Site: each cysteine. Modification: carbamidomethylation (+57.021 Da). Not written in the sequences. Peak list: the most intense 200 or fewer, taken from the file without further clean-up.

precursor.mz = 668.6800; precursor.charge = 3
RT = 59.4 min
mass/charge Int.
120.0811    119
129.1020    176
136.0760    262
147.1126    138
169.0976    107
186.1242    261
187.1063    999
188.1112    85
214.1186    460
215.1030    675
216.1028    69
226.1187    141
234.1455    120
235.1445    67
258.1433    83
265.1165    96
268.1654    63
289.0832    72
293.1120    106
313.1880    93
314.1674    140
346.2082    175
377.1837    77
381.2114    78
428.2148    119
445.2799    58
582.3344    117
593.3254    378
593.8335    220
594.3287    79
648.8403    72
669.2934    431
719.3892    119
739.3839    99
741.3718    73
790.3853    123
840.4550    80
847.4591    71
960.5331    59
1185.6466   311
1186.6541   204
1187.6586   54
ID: DVVNVYEPQLQHHVAQK
Certainty: 99%
Intensity explained: 77%; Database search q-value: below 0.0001; Neutral mass: 2003.018 Da; Order not fixed by the main ion series: D1-V2, Y6-E7, P8-Q9, A15-Q16
Identified fragments: a2 187.1063 | b2 215.1030 | VN internal 214.1186 | y10++ 593.3254 | y10 1185.6466 | immonium Y 136.0760 | VN-CO internal 186.1242 | y10 M+1 1186.6541 | y1-H2O 129.1020 | y3 346.2082 | PQ internal 226.1187 | b3 314.1674 | y1 147.1126 | b4 428.2148 | y6 719.3892 | y5 582.3344 | YE internal 293.1120 | y12++ 739.3839 | YE-CO internal 265.1165 | VVN internal 313.1880 | a2 M+1 188.1112 | y2-NH3 258.1433 | NVY internal 377.1837 | y11-H2O++ 648.8403 | y7 847.4591 | y8 960.5331 | y4 445.2799 | y10 M+2 1187.6586

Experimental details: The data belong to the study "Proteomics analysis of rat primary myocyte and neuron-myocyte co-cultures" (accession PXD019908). Sample species: Rattus norvegicus. Digestion protease: trypsin. Acquired on Q Exactive.